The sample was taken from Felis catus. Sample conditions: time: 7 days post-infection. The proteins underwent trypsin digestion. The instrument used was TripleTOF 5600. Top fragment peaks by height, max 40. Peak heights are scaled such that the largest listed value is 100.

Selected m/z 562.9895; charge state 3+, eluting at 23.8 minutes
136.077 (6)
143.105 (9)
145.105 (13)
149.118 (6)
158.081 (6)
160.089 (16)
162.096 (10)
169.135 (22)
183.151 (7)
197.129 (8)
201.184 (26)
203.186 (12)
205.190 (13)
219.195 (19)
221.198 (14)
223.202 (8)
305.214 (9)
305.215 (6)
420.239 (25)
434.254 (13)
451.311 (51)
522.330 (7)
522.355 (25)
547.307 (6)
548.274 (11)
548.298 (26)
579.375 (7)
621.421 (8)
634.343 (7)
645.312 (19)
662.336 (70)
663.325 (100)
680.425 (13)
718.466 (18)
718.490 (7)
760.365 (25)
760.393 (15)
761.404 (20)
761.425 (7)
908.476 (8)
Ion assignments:
451.311	y1 +K[iTRAQ8plex]
579.375	y2 +Q
680.425	y3 +T
420.239	b1 +[iTRAQ8plex]-D
548.298	b2 +Q
662.336	b3 +N
761.404	b4 +V
908.476	b5 +F
645.312	b3-NH3
634.343	a3
305.214	intact tag
Peptide call: [iTRAQ8plex]-DQNVFVTQK[iTRAQ8plex] - high, 99%
Modified residues: an iTRAQ 8-plex tag on the N-terminus and an iTRAQ 8-plex tag on K9; Elemental formula: C61[13C]14H123N19[15N]2O22; Calculated mass: 1685.9562 Da; Error: -5.6 ppm; Explained intensity: 37%; Backbone bonds with an ion: 8 of 8; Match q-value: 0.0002; Source protein: Collagen type VI alpha 3 chain (COL6A3, A0ABI7X184); Location: 1642-1650